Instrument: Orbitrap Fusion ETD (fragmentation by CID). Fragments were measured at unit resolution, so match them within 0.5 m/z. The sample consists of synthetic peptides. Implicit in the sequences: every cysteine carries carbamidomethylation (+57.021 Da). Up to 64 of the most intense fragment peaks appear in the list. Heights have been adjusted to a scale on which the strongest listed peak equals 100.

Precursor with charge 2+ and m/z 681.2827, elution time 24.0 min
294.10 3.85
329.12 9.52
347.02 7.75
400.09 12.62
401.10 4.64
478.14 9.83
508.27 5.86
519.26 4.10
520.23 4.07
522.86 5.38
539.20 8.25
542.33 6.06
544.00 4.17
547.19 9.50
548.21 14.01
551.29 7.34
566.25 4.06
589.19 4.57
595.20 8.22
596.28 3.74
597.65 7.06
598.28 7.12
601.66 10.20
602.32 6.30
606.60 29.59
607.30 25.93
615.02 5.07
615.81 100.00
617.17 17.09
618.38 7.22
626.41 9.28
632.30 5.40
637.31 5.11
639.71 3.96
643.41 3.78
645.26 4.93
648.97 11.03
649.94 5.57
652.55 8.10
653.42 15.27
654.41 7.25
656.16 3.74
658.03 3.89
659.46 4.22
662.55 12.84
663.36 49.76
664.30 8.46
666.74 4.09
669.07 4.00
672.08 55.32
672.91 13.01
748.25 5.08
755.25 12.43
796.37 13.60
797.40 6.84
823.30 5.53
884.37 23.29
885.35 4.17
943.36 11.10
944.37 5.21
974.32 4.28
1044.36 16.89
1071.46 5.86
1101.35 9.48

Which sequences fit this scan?
SNSHLSEECGEL
How sure: confident, 99%
Not ruled out: none

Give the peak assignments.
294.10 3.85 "n/a"
329.12 9.52 "n/a"
347.02 7.75 "n/a"
400.09 12.62 "n/a"
401.10 4.64 "n/a"
478.14 9.83 "y4"
508.27 5.86 "n/a"
519.26 4.10 "n/a"
520.23 4.07 "n/a"
522.86 5.38 "n/a"
539.20 8.25 "b5"
542.33 6.06 "n/a"
544.00 4.17 "n/a"
547.19 9.50 "n/a"
548.21 14.01 "n/a"
551.29 7.34 "n/a"
566.25 4.06 "n/a"
589.19 4.57 "y5-H2O"
595.20 8.22 "n/a"
596.28 3.74 "n/a"
597.65 7.06 "n/a"
598.28 7.12 "a6"
601.66 10.20 "n/a"
602.32 6.30 "n/a"
606.60 29.59 "n/a"
607.30 25.93 "y5"
615.02 5.07 "n/a"
615.81 100.00 "b11^2"
617.17 17.09 "n/a"
618.38 7.22 "n/a"
626.41 9.28 "n/a"
632.30 5.40 "n/a"
637.31 5.11 "n/a"
639.71 3.96 "n/a"
643.41 3.78 "n/a"
645.26 4.93 "n/a"
648.97 11.03 "n/a"
649.94 5.57 "n/a"
652.55 8.10 "n/a"
653.42 15.27 "n/a"
654.41 7.25 "n/a"
656.16 3.74 "n/a"
658.03 3.89 "n/a"
659.46 4.22 "n/a"
662.55 12.84 "n/a"
663.36 49.76 "n/a"
664.30 8.46 "n/a"
666.74 4.09 "n/a"
669.07 4.00 "n/a"
672.08 55.32 "parent-H2O^2"
672.91 13.01 "n/a"
748.25 5.08 "n/a"
755.25 12.43 "b7"
796.37 13.60 "n/a"
797.40 6.84 "n/a"
823.30 5.53 "y7"
884.37 23.29 "b8"
885.35 4.17 "b8 iso1"
943.36 11.10 "n/a"
944.37 5.21 "n/a"
974.32 4.28 "n/a"
1044.36 16.89 "b9"
1071.46 5.86 "n/a"
1101.35 9.48 "b10"

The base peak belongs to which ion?
The peak at m/z 615.81 is the ion b11^2, which here means the first 11 residues (SNSHLSEECGE), charge 2+.

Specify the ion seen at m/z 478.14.
The peak at m/z 478.14 is the ion y4, which here means the last 4 residues (CGEL), charge 1+.

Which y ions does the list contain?
y4, y5 and y7.

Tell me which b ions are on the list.
b5, b7, b8, b9, b10 and b11.